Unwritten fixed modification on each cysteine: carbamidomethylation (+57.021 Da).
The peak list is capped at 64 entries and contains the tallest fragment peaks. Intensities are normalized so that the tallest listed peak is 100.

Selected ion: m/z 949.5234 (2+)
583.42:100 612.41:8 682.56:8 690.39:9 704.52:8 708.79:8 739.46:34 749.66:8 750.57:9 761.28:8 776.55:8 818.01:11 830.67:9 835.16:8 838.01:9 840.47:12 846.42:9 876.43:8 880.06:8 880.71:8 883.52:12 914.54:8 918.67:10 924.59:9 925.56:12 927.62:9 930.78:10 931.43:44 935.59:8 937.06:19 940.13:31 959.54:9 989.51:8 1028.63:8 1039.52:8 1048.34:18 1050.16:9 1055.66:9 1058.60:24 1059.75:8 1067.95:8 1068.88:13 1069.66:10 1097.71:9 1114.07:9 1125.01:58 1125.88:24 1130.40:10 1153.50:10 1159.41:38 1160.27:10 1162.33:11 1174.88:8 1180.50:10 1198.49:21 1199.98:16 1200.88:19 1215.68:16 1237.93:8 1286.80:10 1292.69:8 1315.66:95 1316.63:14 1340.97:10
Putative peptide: (+26.02)-TGGGVDVAFEVTGVPVVLR (high)
Mods: an acetaldehyde adduct on the N-terminus | Monoisotopic mass: 1897.0309 Da | Intensity explained: 39% | Bond coverage: 7 of 18 | From protein: (R,R)-butanediol dehydrogenase (bdhA, O34788) | Position in protein: 233-251 | Observed mass: 1897.032 Da
Peak identities: 583.42 y5; 682.56 y6; 739.46 y7; 840.47 y8; 1215.68 y11; 1286.80 y12; 612.41 b7; 959.54 b10; 1058.60 b11; 1315.66 b14; 1198.49 b13-H2O; 940.13 p-H2O^2+; 1059.75 b11 13C; 1316.63 b14 13C

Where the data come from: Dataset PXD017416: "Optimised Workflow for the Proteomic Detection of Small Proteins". The sample under study is from Bacillus subtilis subsp. subtilis str. 168. Conditions of this sample: strain: 168 trp+; material: cells; extract: trypsin digest; method: LTQ Orbitrap Elite, CID. Proteins were cut into peptides with trypsin. Fragmentation mode: CID. The fragment scans are low resolution (about ±0.5 m/z).